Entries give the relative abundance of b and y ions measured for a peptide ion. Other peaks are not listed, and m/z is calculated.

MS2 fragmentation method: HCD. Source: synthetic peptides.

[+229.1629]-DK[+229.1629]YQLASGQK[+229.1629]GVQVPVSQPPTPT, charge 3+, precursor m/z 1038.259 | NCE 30
512.271 -> 100 <y5>
217.118 -> 26 <y2>
1095.646 -> 26 <b14^2>
1301.252 -> 22 <b18^2>
1046.112 -> 13 <b13^2>
1193.707 -> 6 <b16^2>
1237.223 -> 5 <b17^2>
982.083 -> 4 <b12^2>
415.219 -> 3 <y4>
318.166 -> 2 <y3>
345.197 -> 2 <b1>
904.038 -> 2 <b10^2>
923.483 -> 2 <y9>
553.834 -> 1 <b5^2>
589.353 -> 1 <b6^2>
932.548 -> 1 <b11^2>
1448.829 -> 1 <b21^2>

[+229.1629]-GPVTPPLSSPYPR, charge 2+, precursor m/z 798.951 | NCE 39
584.361 -> 100 <b4>
287.192 -> 81 <b1>
1013.541 -> 71 <y9>
483.313 -> 64 <b3>
175.119 -> 44 <y1>
532.288 -> 35 <y4>
272.172 -> 32 <y2>
384.244 -> 24 <b2>
916.489 -> 24 <y8>
706.352 -> 14 <y6>
1114.589 -> 12 <y10>
1310.710 -> 12 <y12>
619.320 -> 11 <y5>
819.436 -> 8 <y7>
1065.614 -> 8 <b9>
978.582 -> 6 <b8>
1213.658 -> 5 <y11>

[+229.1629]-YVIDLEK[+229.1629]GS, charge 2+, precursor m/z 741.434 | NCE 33
660.402 -> 100 <b7^2>
720.413 -> 82 <b4>
492.302 -> 53 <b2>
762.456 -> 51 <y5>
393.234 -> 46 <b1>
990.567 -> 46 <y7>
520.329 -> 29 <y3>
877.483 -> 27 <y6>
1089.635 -> 22 <y8>
605.386 -> 21 <b3>
688.913 -> 18 <b8^2>
962.540 -> 13 <b6>
833.497 -> 12 <b5>
649.372 -> 9 <y4>

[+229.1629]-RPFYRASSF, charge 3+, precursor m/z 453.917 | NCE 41
166.086 -> 100 <y1>
974.473 -> 47 <y8>
730.352 -> 45 <y6>
193.639 -> 33 <b1^2>
793.456 -> 26 <b4>
253.118 -> 20 <y2>
397.232 -> 20 <b4^2>
877.420 -> 20 <y7>
386.271 -> 14 <b1>
315.700 -> 13 <b3^2>
510.801 -> 11 <b6^2>
567.289 -> 9 <y5>
475.282 -> 7 <b5^2>
554.317 -> 5 <b7^2>

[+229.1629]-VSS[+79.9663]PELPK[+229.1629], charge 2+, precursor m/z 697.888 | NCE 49
473.328 -> 100 <y2>
329.239 -> 69 <b1>
376.276 -> 37 <y1>
416.271 -> 23 <b2>
586.413 -> 7 <y3>
812.508 -> 3 <y5>

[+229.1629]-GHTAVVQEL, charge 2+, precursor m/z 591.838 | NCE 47
596.335 -> 100 <b4>
298.671 -> 72 <b4^2>
424.251 -> 64 <b2>
525.298 -> 51 <b3>
695.404 -> 34 <b5>
132.102 -> 23 <y1>
287.192 -> 18 <b1>
348.206 -> 14 <b5^2>
794.472 -> 5 <b6>

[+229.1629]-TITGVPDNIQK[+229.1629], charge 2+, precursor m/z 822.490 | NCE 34
701.440 -> 100 <b5>
943.541 -> 98 <y6>
602.371 -> 76 <b4>
331.218 -> 57 <b1>
376.276 -> 50 <y1>
731.461 -> 50 <y4>
444.302 -> 44 <b2>
504.334 -> 42 <y2>
545.350 -> 30 <b3>
913.519 -> 20 <b7>
1099.631 -> 12 <y8>
617.418 -> 10 <y3>
1200.679 -> 10 <y9>
1027.562 -> 6 <b8>
472.274 -> 5 <y6^2>
846.488 -> 5 <y5>
1140.646 -> 5 <b9>
1313.763 -> 5 <y10>
1042.609 -> 4 <y7>
1268.705 -> 3 <b10>

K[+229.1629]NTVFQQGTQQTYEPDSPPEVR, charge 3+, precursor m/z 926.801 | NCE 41
684.367 -> 100 <y6>
672.424 -> 54 <b4>
573.356 -> 51 <b3>
597.336 -> 46 <y5>
274.187 -> 42 <y2>
175.119 -> 38 <y1>
896.447 -> 37 <y8>
472.308 -> 28 <b2>
819.493 -> 28 <b5>
947.551 -> 15 <b6>
500.283 -> 13 <y4>
538.309 -> 6 <b7^2>
1025.490 -> 6 <y9>
1075.610 -> 6 <b7>
1188.553 -> 6 <y10>
1289.601 -> 5 <y11>
799.394 -> 4 <y7>
287.182 -> 3 <b3^2>
1132.631 -> 3 <b8>
1233.679 -> 3 <b9>
202.119 -> 2 <y3^2>
403.230 -> 2 <y3>

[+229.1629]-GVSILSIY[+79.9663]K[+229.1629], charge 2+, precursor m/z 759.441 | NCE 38
473.292 -> 100 <b3>
586.376 -> 93 <b4>
819.422 -> 86 <y4>
376.276 -> 83 <y1>
386.260 -> 81 <b2>
699.460 -> 81 <b5>
619.305 -> 64 <y2>
786.492 -> 52 <b6>
287.192 -> 50 <b1>
932.506 -> 50 <y5>
732.389 -> 36 <y3>
1132.622 -> 24 <y7>
899.576 -> 21 <b7>
1045.590 -> 14 <y6>
1142.606 -> 11 <b8>
1231.690 -> 4 <y8>

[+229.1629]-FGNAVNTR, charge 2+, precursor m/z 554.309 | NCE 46
175.119 -> 100 <y1>
548.303 -> 99 <b3>
619.340 -> 73 <b4>
377.239 -> 19 <b1>
276.167 -> 16 <y2>
434.260 -> 16 <b2>
718.409 -> 15 <b5>
731.379 -> 15 <y7>
674.358 -> 8 <y6>
832.451 -> 8 <b6>
489.278 -> 7 <y4>
560.315 -> 7 <y5>
390.210 -> 4 <y3>

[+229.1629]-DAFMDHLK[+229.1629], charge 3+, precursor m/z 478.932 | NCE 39
376.276 -> 100 <y1>
489.360 -> 83 <y2>
809.370 -> 60 <b5>
563.303 -> 43 <b3>
416.234 -> 31 <b2>
313.713 -> 23 <y3^2>
473.718 -> 18 <b6^2>
345.197 -> 15 <b1>
694.343 -> 12 <b4>
626.419 -> 10 <y3>
741.446 -> 5 <y4>
371.226 -> 3 <y4^2>
436.747 -> 2 <y5^2>
530.260 -> 2 <b7^2>
545.799 -> 2 <y7^2>
946.429 -> 2 <b6>
510.281 -> 1 <y6^2>
872.486 -> 1 <y5>

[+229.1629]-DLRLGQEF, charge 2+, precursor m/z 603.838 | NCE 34
345.197 -> 100 <b1>
521.298 -> 72 <b7^2>
862.478 -> 72 <y7>
166.086 -> 38 <y1>
456.777 -> 28 <b6^2>
392.748 -> 14 <b5^2>
458.281 -> 10 <b2>
295.129 -> 7 <y2>
364.237 -> 7 <b4^2>
614.382 -> 3 <b3>
784.488 -> 3 <b5>

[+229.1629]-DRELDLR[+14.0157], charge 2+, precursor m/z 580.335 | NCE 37
302.219 -> 100 <y2>
858.452 -> 49 <b5>
189.135 -> 14 <y1>
408.240 -> 5 <y6^2>
429.730 -> 5 <b5^2>
345.197 -> 4 <b1>
501.298 -> 2 <b2>
743.425 -> 2 <b4>
971.536 -> 2 <b6>
486.272 -> 1 <b6^2>
530.330 -> 1 <y4>
630.341 -> 1 <b3>
659.372 -> 1 <y5>
815.473 -> 1 <y6>

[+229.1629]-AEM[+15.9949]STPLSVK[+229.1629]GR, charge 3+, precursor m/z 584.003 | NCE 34
493.321 -> 100 <y7^2>
985.636 -> 69 <y7>
430.250 -> 63 <b2>
301.207 -> 43 <b1>
543.845 -> 43 <y8^2>
175.119 -> 32 <y1>
775.499 -> 29 <y5>
587.361 -> 26 <y9^2>
388.253 -> 15 <y5^2>
577.285 -> 14 <b3>
888.583 -> 14 <y6>
232.140 -> 11 <y2>
1173.715 -> 11 <y9>
589.398 -> 9 <y3>
688.467 -> 9 <y4>
664.317 -> 8 <b4>
344.737 -> 7 <y4^2>
1086.683 -> 7 <y8>
295.203 -> 5 <y3^2>
444.795 -> 4 <y6^2>
660.879 -> 2 <y10^2>
725.400 -> 2 <y11^2>